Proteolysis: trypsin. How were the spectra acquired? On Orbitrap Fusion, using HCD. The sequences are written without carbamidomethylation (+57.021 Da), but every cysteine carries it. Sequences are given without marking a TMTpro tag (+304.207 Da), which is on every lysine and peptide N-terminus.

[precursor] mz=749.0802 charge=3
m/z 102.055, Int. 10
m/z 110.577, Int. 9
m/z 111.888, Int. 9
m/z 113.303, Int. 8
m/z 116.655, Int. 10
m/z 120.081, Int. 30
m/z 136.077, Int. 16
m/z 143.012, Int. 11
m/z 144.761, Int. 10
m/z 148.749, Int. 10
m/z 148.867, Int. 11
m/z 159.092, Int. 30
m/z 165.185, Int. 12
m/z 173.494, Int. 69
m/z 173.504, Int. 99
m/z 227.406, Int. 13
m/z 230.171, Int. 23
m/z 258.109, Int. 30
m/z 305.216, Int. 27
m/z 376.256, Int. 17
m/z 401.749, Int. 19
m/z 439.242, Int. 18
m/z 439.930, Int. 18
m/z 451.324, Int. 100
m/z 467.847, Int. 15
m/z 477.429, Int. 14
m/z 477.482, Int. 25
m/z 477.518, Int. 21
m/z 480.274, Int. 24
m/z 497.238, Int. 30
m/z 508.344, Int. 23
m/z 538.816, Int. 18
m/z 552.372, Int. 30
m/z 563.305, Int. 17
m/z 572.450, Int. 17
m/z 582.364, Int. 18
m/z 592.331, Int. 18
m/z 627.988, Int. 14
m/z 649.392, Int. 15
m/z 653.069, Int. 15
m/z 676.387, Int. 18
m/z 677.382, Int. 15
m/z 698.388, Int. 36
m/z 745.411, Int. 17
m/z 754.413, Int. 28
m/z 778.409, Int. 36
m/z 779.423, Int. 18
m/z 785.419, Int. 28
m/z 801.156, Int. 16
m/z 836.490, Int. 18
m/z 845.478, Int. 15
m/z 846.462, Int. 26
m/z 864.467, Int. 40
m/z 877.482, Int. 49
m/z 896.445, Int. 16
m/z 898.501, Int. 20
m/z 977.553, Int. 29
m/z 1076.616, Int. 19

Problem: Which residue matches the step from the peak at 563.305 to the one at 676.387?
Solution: Between the peaks lies a gap of 113.082, matching leucine or isoleucine (L/I), for which the residue mass is 113.084.

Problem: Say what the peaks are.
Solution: y1 +K at 451.324; y3 +SC at 698.388; y4 +S at 785.419; y5 +L at 898.501; b2 +EE at 563.305; b3 +I at 676.387; b5 +ST at 864.467; b6 +L at 977.553; b7 +V at 1076.616; b4-H2O at 745.411; b5-H2O at 846.462; imm E at 102.055; intact tag at 305.216

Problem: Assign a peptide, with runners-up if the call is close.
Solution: EEISTLVGDVLSSCK, 0.99

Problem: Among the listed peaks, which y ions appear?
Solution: y1, y3, y4 and y5.

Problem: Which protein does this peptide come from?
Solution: tRNA (guanine(6)-N(2))-methyltransferase THUMP3 (Thumpd3, P97770), residues 197 to 211.